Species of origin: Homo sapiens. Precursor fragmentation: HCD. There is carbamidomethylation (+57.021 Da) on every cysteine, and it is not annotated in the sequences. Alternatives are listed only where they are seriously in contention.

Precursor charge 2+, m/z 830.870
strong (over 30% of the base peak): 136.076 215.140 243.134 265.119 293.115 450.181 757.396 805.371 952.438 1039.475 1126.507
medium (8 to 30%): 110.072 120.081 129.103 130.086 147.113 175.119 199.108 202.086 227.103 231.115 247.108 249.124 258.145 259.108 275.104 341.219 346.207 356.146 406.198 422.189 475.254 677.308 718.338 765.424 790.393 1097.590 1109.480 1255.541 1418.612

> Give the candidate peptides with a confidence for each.
LEYESSFSNEEAQK, high, 99%

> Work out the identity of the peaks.
147.113 y1
346.207 y3
475.254 y4
718.338 y6
805.371 y7
952.438 y8
1039.475 y9
1126.507 y10
1255.541 y11
1418.612 y12
243.134 b2
406.198 b3
129.103 y1-18
130.086 y1-17
258.145 y2-17
1109.480 y10-17
215.140 a2
265.119 internal-EY-28
275.104 internal-EY-18
293.115 internal-EY
120.081 imm(F)
136.076 imm(Y)

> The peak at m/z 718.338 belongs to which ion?
m/z 718.338 is assigned as y6, that is, the last 6 residues (NEEAQK), charge 1+.

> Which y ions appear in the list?
y1, y3, y4, y6, y7, y8, y9, y10, y11 and y12.

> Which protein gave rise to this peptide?
Peptidyl-prolyl cis-trans isomerase FKBP4 (FKBP4, Q02790), residues 300 to 313.

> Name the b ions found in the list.
b2 and b3.